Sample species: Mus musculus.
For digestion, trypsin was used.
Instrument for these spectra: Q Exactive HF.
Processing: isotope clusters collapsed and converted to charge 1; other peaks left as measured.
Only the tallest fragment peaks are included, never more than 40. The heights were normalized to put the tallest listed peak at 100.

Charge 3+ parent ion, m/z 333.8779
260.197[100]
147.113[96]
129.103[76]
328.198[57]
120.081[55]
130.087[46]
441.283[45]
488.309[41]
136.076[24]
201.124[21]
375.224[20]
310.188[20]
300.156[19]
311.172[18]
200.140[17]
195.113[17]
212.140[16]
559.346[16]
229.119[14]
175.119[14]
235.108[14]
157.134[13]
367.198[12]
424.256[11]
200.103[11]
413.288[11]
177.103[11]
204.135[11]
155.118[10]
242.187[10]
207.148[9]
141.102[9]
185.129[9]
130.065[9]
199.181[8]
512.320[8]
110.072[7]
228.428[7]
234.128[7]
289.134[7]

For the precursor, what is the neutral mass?
Multiplying (m/z − 1.00728) by 3 gives a neutral mass of 998.612 Da.

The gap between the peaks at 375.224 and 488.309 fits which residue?
Observed 113.085, residue mass 113.084, matched to leucine or isoleucine (L/I).

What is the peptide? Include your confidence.
KAQIALDIK 99%

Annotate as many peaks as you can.
y2	260.20
y1	147.11
y1-H2O	129.10
b3	328.20
y1-NH3	130.09
b4	441.28
y4	488.31
LD-CO internal	201.12
y3	375.22
b3-H2O	310.19
ALD internal	300.16
b3-NH3	311.17
b2	200.14
b4-H2O(2+)	212.14
y5	559.35
LD internal	229.12
IA-CO internal	157.13
b4-NH3	424.26
AQ internal	200.10
a4	413.29
y2-H2O	242.19
IA internal	185.13
b5	512.32

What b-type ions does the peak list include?
b2, b3, b4 and b5.